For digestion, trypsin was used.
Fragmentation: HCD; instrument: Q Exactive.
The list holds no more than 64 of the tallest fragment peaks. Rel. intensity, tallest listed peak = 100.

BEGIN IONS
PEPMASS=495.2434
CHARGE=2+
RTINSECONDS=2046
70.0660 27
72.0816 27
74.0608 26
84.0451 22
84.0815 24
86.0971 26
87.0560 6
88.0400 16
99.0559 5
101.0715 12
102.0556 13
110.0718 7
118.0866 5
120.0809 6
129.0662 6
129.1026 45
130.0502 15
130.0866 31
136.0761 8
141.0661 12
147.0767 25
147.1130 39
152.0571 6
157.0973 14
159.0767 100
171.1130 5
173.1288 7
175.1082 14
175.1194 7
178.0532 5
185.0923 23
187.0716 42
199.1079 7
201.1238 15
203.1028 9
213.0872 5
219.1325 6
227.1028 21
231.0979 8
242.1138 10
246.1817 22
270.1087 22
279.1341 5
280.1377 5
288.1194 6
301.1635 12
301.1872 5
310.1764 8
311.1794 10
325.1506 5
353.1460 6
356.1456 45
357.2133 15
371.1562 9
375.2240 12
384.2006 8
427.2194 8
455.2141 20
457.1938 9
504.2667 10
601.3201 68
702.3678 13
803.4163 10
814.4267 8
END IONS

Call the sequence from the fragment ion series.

The 2+ precursor at m/z 495.2434 corresponds to a neutral mass of 988.472 Da.

Beginning at water plus a proton (19.018), read the y ions from the C-terminus:
y1 147.1130: +128.0952 = K
y2 246.1817: +99.0687 = V
y3 375.2240: +129.0423 = E
y4 504.2667: +129.0427 = E
y5 601.3201: +97.0534 = P
y6 702.3678: +101.0477 = T
y7 803.4163: +101.0485 = T
Remaining mass between the last y ion and MH+: 186.06 = a gap that may be W, or A + D, or E + G (this step gives no order)

Reading from the N-terminal end, the b series starts at a proton (1.007):
b(n) 187.0716: +186.0643 = a gap that may be W, or A + D, or E + G (this step gives no order)
b(n) 288.1194: +101.0478 = T

Combined: <gap 186.0643>TTPEEVK. These steps give only the mass of each gap.

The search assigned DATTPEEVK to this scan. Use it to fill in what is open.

Gap 186.0643 -> DA (186.064)
The whole peptide comes to 988.471 Da, against 988.472 measured.

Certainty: 0.99
Fragment assignments: [(70.0660, "imm. P"), (72.0816, "imm. V"), (74.0608, "imm. T"), (84.0451, "imm. E-18"), (84.0815, "imm. K-17"), (88.0400, "a1"), (102.0556, "imm. E"), (129.1026, "y1-18"), (130.0866, "y1-17"), (147.1130, "y1"), (159.0767, "a2"), (171.1130, "internal TP-28"), (175.1082, "internal TT-28"), (185.0923, "internal TT-18"), (187.0716, "b2"), (199.1079, "internal TP"), (203.1028, "internal TT"), (227.1028, "internal PE"), (246.1817, "y2"), (270.1087, "b3-18"), (288.1194, "b3"), (301.1635, "y5^2+"), (356.1456, "internal PEE"), (357.2133, "y3-18"), (371.1562, "b4-18"), (375.2240, "y3"), (455.2141, "internal PEEV"), (457.1938, "internal TPEE"), (504.2667, "y4"), (601.3201, "y5"), (702.3678, "y6"), (803.4163, "y7")]